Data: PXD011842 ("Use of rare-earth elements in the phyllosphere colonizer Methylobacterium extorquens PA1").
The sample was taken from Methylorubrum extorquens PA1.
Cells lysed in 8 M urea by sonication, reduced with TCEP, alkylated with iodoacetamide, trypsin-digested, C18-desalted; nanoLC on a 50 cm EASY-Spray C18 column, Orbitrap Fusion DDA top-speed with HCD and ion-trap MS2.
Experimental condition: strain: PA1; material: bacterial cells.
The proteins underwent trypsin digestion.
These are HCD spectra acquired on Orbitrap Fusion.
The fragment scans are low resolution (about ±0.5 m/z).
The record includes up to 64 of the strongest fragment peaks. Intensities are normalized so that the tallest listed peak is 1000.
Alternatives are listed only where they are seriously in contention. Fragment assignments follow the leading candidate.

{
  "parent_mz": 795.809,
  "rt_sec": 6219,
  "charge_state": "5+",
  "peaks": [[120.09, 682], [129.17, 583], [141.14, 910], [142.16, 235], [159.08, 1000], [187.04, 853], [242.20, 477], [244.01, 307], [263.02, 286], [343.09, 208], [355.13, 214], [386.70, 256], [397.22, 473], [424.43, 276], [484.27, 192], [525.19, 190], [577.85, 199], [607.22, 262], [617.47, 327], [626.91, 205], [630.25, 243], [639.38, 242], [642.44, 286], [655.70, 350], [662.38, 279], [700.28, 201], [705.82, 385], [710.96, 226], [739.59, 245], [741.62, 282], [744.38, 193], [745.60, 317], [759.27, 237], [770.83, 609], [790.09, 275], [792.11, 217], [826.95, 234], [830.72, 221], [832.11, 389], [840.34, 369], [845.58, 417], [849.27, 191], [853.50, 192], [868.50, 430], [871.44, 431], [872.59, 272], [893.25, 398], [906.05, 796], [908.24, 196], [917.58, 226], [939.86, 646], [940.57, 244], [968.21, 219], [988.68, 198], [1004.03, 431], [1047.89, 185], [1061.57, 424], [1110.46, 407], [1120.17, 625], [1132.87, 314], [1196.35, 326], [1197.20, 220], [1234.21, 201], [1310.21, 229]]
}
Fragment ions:
397.22 y3 +HLK
617.47 y5 +GY
845.58 y7 +DL
705.82 y11++
830.72 y21+++
906.05 y23+++ +PE
968.21 y25+++ +AD
187.04 b2 +GE
244.01 b3 +G
700.28 b20+++
129.17 y1-H2O
242.20 y2-H2O
159.08 a2
120.09 immonium F
Shortlist:
1) GEGDFLTLLKADPEVTAVLKPEQIEEC(cam)FDLGYHLK, probability 90%
Elemental formula: C180H280N42O57S | Theoretical neutral mass: 3974.0023 Da | Intensity explained: 31% | Cleavages seen: 10 of 34 | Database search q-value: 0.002 | Residues the ladder does not order: G1-E2, D4-K10, A11-D12, P13-E14, V15-K20, P21-I24, E25-F28, D29-L30, G31-Y32, H33-K35